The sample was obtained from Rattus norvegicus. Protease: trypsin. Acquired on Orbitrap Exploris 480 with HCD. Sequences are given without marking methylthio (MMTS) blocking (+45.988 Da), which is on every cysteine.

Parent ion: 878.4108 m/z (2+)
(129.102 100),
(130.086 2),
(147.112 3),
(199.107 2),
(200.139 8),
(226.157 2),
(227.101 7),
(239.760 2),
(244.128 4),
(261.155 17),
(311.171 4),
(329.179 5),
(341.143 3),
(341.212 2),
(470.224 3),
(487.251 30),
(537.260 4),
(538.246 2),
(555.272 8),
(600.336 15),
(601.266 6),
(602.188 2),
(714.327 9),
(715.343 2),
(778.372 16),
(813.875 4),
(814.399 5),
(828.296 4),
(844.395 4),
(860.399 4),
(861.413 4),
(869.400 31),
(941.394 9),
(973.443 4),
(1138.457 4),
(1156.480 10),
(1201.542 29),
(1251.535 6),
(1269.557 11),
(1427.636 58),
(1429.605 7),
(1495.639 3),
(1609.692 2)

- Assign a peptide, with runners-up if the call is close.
  EAKPEPMEEDLPENK
Match confidence: high

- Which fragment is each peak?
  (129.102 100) y1-H2O,
(130.086 2) y1-NH3,
(147.112 3) y1,
(199.107 2) PE-CO internal,
(200.139 8) AK internal,
(226.157 2) unknown,
(227.101 7) PE internal,
(239.760 2) unknown,
(244.128 4) y2-NH3,
(261.155 17) y2,
(311.171 4) b3-H2O,
(329.179 5) b3,
(341.143 3) PEN internal,
(341.212 2) unknown,
(470.224 3) y4-NH3,
(487.251 30) y4,
(537.260 4) b5-H2O,
(538.246 2) b5-NH3,
(555.272 8) b5,
(600.336 15) y5,
(601.266 6) y10++,
(602.188 2) unknown,
(714.327 9) y12++,
(715.343 2) unknown,
(778.372 16) y13++,
(813.875 4) y14++,
(814.399 5) unknown,
(828.296 4) unknown,
(844.395 4) y7,
(860.399 4) unknown,
(861.413 4) unknown,
(869.400 31) p-H2O++,
(941.394 9) unknown,
(973.443 4) y8,
(1138.457 4) b10-H2O,
(1156.480 10) b10,
(1201.542 29) y10,
(1251.535 6) b11-H2O,
(1269.557 11) b11,
(1427.636 58) y12,
(1429.605 7) unknown,
(1495.639 3) b13,
(1609.692 2) b14

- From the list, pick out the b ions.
  b3, b5, b10, b11, b13 and b14.

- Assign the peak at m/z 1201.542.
  At m/z 1201.542 the ion is y10, which denotes the last 10 residues (PMEEDLPENK), charge 1+.

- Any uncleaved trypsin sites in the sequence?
  No.